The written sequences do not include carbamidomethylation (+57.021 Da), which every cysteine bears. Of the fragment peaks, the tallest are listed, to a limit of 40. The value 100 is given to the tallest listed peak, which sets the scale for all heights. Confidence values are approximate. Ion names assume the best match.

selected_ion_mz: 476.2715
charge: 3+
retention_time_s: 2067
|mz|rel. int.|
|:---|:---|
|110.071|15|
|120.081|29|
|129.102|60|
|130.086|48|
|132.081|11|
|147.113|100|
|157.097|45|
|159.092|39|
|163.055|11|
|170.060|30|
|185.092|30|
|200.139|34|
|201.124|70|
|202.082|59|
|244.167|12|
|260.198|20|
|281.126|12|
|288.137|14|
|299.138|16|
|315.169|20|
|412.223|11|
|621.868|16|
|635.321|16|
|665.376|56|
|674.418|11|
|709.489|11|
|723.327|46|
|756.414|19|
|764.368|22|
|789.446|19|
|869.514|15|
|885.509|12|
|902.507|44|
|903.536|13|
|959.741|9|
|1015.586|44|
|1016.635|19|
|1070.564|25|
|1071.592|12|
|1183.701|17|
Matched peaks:
- y(1) +K, 147.113
- y(2) +I, 260.198
- y(8), 902.507
- y(9) +L, 1015.586
- y(11)(2+) +NI, 621.868
- y(12)(2+) +S, 665.376
- b(2) +PS, 185.092
- b(3) +N, 299.138
- b(4) +I, 412.223
- y(1)-18, 129.102
- y(1)-17, 130.086
- b(3)-18, 281.126
- a(2), 157.097
- int SNI, 315.169
Interpretation: PSNILLDRSGNIK
Confidence in the match: uncertain, 60%
Other candidates: PSNILVNSRGEIK [outside chance, 35%]
Different peptides fit this precursor.

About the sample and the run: The origin of the sample is Homo sapiens. Digest: trypsin. Fragmented by HCD.